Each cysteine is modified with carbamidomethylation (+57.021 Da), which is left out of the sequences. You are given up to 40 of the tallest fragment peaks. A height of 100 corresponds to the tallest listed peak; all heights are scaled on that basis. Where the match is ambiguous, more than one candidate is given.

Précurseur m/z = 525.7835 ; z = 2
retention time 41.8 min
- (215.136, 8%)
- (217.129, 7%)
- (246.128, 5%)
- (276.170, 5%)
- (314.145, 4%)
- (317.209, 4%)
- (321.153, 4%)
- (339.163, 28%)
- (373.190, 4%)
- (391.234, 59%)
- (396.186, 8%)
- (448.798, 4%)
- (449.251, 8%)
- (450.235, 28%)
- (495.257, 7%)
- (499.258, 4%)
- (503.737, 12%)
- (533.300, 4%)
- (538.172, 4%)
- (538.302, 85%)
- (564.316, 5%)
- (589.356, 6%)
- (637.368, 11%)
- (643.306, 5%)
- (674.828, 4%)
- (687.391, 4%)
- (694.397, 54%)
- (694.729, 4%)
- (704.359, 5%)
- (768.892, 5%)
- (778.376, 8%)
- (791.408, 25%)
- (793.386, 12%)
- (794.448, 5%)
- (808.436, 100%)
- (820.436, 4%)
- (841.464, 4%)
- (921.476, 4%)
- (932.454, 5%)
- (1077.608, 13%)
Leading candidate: ELNGVFPFK
Estimated probability: 99%
Backbone bonds with an ion: 5 of 8 | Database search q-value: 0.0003 | Precursor neutral mass: 1049.552 Da | Residues the ladder does not order: E1-L2, P7-K9
Annotated peaks: [(391.23, "y3"), (538.30, "y4"), (637.37, "y5"), (694.40, "y6"), (808.44, "y7"), (276.17, "y2-H2O"), (791.41, "y7-NH3"), (339.16, "b3-H2O"), (396.19, "b4-H2O"), (495.26, "b5-H2O"), (643.31, "b6-NH3"), (215.14, "a2")]

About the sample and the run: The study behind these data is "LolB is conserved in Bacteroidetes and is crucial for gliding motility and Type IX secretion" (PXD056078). The sample was taken from Flavobacterium johnsoniae. Cleavage enzyme: trypsin. The peptides were measured on timsTOF Pro.